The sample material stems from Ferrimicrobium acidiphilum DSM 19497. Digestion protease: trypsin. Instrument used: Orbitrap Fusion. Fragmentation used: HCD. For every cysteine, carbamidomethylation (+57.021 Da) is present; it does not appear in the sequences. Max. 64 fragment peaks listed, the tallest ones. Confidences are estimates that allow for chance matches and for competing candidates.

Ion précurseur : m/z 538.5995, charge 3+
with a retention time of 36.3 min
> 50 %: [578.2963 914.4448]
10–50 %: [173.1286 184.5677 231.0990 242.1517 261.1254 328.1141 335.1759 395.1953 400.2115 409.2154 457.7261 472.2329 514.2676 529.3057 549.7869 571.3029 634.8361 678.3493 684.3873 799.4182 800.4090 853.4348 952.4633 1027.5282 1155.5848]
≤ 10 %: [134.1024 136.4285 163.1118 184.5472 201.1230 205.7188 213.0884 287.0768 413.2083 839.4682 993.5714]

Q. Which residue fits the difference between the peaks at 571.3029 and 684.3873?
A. Here the gap is 113.0844, a match for leucine or isoleucine (L/I) with its residue mass of 113.0841.

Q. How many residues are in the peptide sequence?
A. Residues: 15.

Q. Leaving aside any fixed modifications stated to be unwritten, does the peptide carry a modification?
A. No reportable modification.

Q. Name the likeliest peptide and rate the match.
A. EESLGALDDLVHMGK (confidence 0.99)

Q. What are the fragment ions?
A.
m/z 173.1286: internal-SL-CO
m/z 201.1230: internal-SL
m/z 231.0990: a2
m/z 242.1517: internal-LGA
m/z 328.1141: b3-H2O
m/z 335.1759: y3
m/z 400.2115: y7++
m/z 457.7261: y8++
m/z 472.2329: y4
m/z 514.2676: y9++
m/z 549.7869: y10++
m/z 571.3029: y5
m/z 578.2963: y11++
m/z 634.8361: y12++
m/z 678.3493: y13++
m/z 684.3873: y6
m/z 799.4182: y7
m/z 914.4448: y8
m/z 1027.5282: y9
m/z 1155.5848: y11

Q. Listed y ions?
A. y3, y4, y5, y6, y7, y8, y9, y10, y11, y12 and y13.

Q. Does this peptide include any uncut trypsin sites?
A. No.